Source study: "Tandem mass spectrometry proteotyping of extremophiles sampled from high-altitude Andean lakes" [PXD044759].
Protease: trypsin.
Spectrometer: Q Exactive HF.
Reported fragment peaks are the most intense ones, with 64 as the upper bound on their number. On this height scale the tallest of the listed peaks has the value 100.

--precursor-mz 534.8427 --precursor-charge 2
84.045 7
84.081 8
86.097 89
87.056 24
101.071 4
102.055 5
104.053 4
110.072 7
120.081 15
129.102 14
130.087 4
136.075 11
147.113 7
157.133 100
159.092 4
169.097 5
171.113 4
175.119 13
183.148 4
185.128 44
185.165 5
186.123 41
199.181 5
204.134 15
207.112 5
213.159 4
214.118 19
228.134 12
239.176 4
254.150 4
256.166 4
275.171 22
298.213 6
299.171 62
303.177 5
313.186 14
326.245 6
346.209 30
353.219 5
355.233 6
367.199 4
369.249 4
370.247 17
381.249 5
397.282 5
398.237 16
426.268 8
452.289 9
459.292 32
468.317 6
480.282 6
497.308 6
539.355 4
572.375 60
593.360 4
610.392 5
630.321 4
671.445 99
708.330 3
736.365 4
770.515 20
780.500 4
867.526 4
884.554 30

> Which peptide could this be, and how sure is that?
* ALNVVILAAGK 99%

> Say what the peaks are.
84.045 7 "?"
84.081 8 "immonium K-NH3"
86.097 89 "immonium L/I"
87.056 24 "immonium N"
101.071 4 "?"
102.055 5 "?"
104.053 4 "?"
110.072 7 "?"
120.081 15 "?"
129.102 14 "y1-H2O"
130.087 4 "y1-NH3"
136.075 11 "?"
147.113 7 "y1"
157.133 100 "a2"
159.092 4 "?"
169.097 5 "?"
171.113 4 "?"
175.119 13 "?"
183.148 4 "?"
185.128 44 "b2"
185.165 5 "internal VI-CO"
186.123 41 "y2-H2O"
199.181 5 "?"
204.134 15 "y2"
207.112 5 "?"
213.159 4 "internal VI"
214.118 19 "internal NV"
228.134 12 "internal LN"
239.176 4 "?"
254.150 4 "?"
256.166 4 "internal LAA"
275.171 22 "y3"
298.213 6 "internal ILA"
299.171 62 "b3"
303.177 5 "?"
313.186 14 "internal NVV"
326.245 6 "internal VIL"
346.209 30 "y4"
353.219 5 "?"
355.233 6 "?"
367.199 4 "?"
369.249 4 "internal ILAA"
370.247 17 "a4"
381.249 5 "?"
397.282 5 "internal VILA"
398.237 16 "b4"
426.268 8 "internal LNVV"
452.289 9 "?"
459.292 32 "y5"
468.317 6 "?"
480.282 6 "b5-NH3"
497.308 6 "b5"
539.355 4 "?"
572.375 60 "y6"
593.360 4 "b6-NH3"
610.392 5 "b6"
630.321 4 "?"
671.445 99 "y7"
708.330 3 "?"
736.365 4 "?"
770.515 20 "y8"
780.500 4 "?"
867.526 4 "y9-NH3"
884.554 30 "y9"

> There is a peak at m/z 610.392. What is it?
The ion b6 accounts for m/z 610.392: the first 6 residues (ALNVVI), charge 1+.